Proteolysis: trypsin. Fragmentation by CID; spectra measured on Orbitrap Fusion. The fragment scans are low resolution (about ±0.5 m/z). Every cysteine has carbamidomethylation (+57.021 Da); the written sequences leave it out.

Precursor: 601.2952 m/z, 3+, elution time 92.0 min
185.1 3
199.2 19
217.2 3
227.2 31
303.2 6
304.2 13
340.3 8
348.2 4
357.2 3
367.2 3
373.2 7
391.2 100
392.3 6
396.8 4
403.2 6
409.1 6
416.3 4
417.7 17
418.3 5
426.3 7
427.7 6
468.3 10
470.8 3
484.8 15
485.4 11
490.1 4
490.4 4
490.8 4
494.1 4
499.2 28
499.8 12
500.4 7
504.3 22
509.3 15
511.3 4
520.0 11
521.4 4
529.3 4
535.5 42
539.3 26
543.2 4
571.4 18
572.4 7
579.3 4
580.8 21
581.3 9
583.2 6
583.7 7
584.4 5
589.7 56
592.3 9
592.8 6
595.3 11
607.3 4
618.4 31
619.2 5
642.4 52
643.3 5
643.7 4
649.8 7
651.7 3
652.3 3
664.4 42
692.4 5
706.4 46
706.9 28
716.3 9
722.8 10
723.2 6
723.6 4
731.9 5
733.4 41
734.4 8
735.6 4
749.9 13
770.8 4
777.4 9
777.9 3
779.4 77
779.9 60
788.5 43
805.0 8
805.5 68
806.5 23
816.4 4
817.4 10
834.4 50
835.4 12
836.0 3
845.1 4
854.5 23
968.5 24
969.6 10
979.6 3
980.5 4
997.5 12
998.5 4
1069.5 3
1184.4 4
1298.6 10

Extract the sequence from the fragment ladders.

Neutral precursor mass: 1800.864 Da, from m/z 601.2952 at charge 3+.

y series, read from the C-terminus, starting from water plus a proton (19.018):
y2 304.2: +285.2 = possibly E + R, or V + W (order not shown)
y3 391.2: +87.0 = S
y4 504.3: +113.1 = L/I
y5 618.4: +114.1 = N
y6 733.4: +115.0 = D
y7 834.4: +101.0 = T
y8 997.5: +163.1 = Y
The whole peptide (MH+) lies 804.4 above the last y ion, matching a stretch of undetermined residues

The b-ion series, read from the N-terminus, with a start of 1.007 (one proton):
b2 227.2: +226.2 = possibly E + P, or L/I + L/I (order not shown)
b3 340.3: +113.1 = L/I
b5 571.4: +231.1 = possibly A + C(+57.02) (order not shown)
b6 642.4: +71.0 = A
b7 805.5: +163.1 = Y
b8 968.5: +163.0 = Y
b9 1069.5: +101.0 = T
b11 1298.6: +229.1 = possibly D + N, or K/Q + T (order not shown)

Partial sequence: <226.2>L<231.1>AYYTDNLS<285.2>. Each L may be isoleucine.

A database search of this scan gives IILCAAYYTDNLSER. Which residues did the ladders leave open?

II weighs 226.168, for the gap of 226.2.
C(cam)A weighs 231.068, for the gap of 231.1.
ER weighs 285.144, for the gap of 285.2.
Calculated mass 1800.872 Da; observed 1800.864 Da.

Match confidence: almost certain, 99%
Interpreted peaks:
mz,ion
199.2,a2
227.2,b2
304.2,y2
340.3,b3
367.2,y6^2+
373.2,y3-H2O
391.2,y3
392.3,y3 isotope
403.2,b7^2+
417.7,y7^2+
484.8,b8^2+
499.2,y8^2+
504.3,y4
535.5,b9^2+
571.4,b5
572.4,b5 isotope
580.8,y9^2+
618.4,y5
642.4,b6
643.3,b6 isotope
649.8,b11^2+
706.4,b12^2+
716.3,y6-NH3
731.9,y12^2+
733.4,y6
734.4,y6 isotope
749.9,b13^2+
779.4,y13-H2O^2+
788.5,y13^2+
805.5,b7
806.5,b7 isotope
816.4,y7-H2O
817.4,y7-NH3
834.4,y7
835.4,y7 isotope
845.1,y14^2+
968.5,b8
969.6,b8 isotope
980.5,y8-NH3
997.5,y8
998.5,y8 isotope
1069.5,b9
1298.6,b11